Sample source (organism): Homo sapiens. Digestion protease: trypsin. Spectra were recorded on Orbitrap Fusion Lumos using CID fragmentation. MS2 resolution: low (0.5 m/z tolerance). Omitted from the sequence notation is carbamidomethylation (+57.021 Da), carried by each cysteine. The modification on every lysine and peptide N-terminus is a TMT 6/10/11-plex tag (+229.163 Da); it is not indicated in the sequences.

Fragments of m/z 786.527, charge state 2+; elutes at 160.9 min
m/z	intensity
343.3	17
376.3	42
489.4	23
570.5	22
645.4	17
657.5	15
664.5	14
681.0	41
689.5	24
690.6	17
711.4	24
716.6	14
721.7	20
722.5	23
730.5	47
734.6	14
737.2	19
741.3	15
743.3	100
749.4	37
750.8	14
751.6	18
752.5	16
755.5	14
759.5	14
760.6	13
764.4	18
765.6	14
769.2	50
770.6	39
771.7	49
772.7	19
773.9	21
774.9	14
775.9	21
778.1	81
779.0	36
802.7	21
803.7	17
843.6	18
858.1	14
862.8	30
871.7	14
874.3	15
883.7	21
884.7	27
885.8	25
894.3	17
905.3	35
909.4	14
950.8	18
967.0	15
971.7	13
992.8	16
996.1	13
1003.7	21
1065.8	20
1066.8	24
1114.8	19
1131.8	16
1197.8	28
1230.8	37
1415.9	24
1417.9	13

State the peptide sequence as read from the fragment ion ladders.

Precursor: m/z 786.527; charge: 2+; neutral mass: 1571.039 Da.

The y ions, taken from the C-terminus, build up from water plus a proton (19.018):
y1 376.3: +357.3 = K(+229.16)
y2 489.4: +113.1 = L/I
y4 689.5: +200.1 = a mass that would fit A + E, or L/I + S, or T + V
y5 802.7: +113.2 = L/I
Subtracting the last y ion from MH+: 769.3 = a gap that this step does not resolve

The b series goes from the N-terminus, and its starting value is a proton (1.007):
b1 343.3: +342.3 = L/I with the terminal +229.16
b3 570.5: +227.2 = a mass that would fit A + R, or L/I + N, or Q + V
b4 657.5: +87.0 = S
b5 770.6: +113.1 = L/I
b6 883.7: +113.1 = L/I

Putting the steps together: L[227.2 Da]SLL[200.1 Da]LK. This is not a full sequence. L stands for leucine or isoleucine, which have the same mass.

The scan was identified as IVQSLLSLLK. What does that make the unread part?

VQ accounts for the 227.2 gap (calc. 227.127).
SL accounts for the 200.1 gap (calc. 200.116).
Its calculated mass is 1571.043 Da, and the precursor gives 1571.039.

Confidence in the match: 0.99
Peak assignments:
m/z 343.3: b1
m/z 376.3: y1
m/z 489.4: y2
m/z 570.5: b3
m/z 657.5: b4
m/z 689.5: y4
m/z 770.6: b5
m/z 802.7: y5
m/z 883.7: b6
m/z 1066.8: b8-NH3